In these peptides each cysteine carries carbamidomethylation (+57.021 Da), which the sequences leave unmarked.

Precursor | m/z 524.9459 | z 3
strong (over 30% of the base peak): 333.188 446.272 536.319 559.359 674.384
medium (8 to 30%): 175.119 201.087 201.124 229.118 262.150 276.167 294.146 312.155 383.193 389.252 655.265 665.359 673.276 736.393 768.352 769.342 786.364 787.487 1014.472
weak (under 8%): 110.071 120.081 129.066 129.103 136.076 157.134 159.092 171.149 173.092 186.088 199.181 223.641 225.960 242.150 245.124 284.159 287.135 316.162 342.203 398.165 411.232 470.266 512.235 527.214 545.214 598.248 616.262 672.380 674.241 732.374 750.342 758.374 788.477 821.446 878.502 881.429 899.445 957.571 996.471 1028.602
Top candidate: GAGTEEAGLIDILASR - 99%
Elemental formula: C66H113N19O25; Calculated monoisotopic mass: 1571.8155 Da; Error: +0.2 ppm; Cleavages seen: 13 of 15; Precursor neutral mass: 1571.816 Da; Residues whose order the peaks leave open: G1-A2
Matched peaks:
b2	129.066
int. EA-CO	173.092
y1	175.119
b3	186.088
int. EA	201.087
int. ID-CO	201.124
y4(2+)	223.641
int. ID	229.118
int. AGL	242.150
y2-NH3	245.124
y2	262.150
b4	287.135
y3-NH3	316.162
y3	333.188
int. LID	342.203
b5-H2O	398.165
y4	446.272
b6-H2O	527.214
b6	545.214
y5	559.359
b7-H2O	598.248
b7	616.262
b8-H2O	655.265
b8	673.276
y6	674.384
b9-H2O	768.352
b9	786.364
b10-H2O	881.429
b10	899.445
y9	957.571
b11-H2O	996.471
b11	1014.472
y10	1028.602

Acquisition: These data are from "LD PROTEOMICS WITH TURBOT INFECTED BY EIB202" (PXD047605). The specimen is from Scophthalmus maximus. The proteins had been digested by trypsin. Instrument = Q Exactive HF; fragmentation = HCD.